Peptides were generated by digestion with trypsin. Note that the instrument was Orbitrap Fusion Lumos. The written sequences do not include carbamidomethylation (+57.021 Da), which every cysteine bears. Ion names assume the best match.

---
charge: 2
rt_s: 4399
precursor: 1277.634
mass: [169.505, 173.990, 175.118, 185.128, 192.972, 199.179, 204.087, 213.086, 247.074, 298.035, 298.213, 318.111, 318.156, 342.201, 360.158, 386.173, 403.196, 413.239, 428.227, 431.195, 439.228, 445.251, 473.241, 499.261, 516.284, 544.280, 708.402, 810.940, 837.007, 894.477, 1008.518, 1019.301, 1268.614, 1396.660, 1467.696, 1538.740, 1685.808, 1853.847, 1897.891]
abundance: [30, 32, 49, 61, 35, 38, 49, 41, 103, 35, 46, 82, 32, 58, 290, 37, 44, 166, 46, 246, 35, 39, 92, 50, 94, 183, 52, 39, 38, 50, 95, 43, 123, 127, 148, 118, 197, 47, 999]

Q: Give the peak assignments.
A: y1 = 175.118 | int. IA = 185.128 | int. PD = 213.086 | b2 = 247.074 | int. LIA = 298.213 | int. DLI = 342.201 | b3 = 360.158 | int. DLIA = 413.239 | y3 = 439.228 | b4 = 473.241 | a5 = 516.284 | b5 = 544.280 | y6 = 708.402 | y7 = 894.477 | y8 = 1008.518 | y10 = 1268.614 | y12 = 1396.660 | y13 = 1467.696 | y14 = 1538.740 | y15 = 1685.808 | y17 = 1897.891

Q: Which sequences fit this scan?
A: MDLIAIPDFAAGAMENWGLVTYR 99%

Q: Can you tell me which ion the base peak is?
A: m/z 1897.891 is assigned as y17, that is, the last 17 residues (PDFAAGAMENWGLVTYR), charge 1+.

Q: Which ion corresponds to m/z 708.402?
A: m/z 708.402 is y6: the last 6 residues (GLVTYR), charge 1+.

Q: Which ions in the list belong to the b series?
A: b2, b3, b4 and b5.

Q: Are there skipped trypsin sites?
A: The peptide contains none.